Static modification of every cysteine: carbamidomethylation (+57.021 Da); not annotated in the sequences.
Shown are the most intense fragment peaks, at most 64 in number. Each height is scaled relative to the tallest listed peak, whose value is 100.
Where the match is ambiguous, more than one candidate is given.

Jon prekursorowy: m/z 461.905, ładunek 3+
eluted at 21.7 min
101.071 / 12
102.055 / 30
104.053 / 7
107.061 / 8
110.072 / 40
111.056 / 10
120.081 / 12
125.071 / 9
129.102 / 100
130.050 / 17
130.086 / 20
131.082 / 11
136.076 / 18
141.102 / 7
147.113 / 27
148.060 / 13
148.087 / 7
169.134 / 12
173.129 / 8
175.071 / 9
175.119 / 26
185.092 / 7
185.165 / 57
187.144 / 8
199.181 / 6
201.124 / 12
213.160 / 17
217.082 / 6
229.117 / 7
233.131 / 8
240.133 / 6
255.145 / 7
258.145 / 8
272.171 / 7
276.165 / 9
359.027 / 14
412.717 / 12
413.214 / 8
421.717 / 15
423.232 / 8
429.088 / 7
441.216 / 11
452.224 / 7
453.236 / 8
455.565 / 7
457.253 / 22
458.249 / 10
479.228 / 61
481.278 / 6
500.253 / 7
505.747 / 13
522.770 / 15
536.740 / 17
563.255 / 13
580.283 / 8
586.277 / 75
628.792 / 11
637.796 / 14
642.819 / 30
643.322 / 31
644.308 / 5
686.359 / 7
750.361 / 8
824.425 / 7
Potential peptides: {"VLVDDRNDNAPR": 0.99}
Chemical formula: C56H94N20O21; Calculated monoisotopic mass: 1382.6902 Da; Matched intensity: 36%; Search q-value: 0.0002; Measured neutral mass: 1382.693 Da; Order not fixed by the main ion series: R6-D8, N9-A10
Fragment matches:
- 175.119: y1
- 185.165: a2
- 213.160: b2
- 255.145: y2-17
- 272.171: y2
- 421.717: y7(2+)
- 457.253: y4
- 479.228: y8(2+)
- 536.740: y9(2+)
- 586.277: y10(2+)
- 642.819: y11(2+)
- 643.322: y11(2+) M+1

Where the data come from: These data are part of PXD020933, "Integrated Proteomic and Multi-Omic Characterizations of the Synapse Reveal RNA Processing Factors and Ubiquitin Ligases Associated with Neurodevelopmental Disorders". The study's record names Homo sapiens and Mus musculus. Experimental condition: strain: hiPSC-derived induced neurons; material: induced neurons; time: 3 weeks; extract: postsynaptic density fraction. For digestion, trypsin was used. Instrument: Q Exactive (fragmentation by HCD).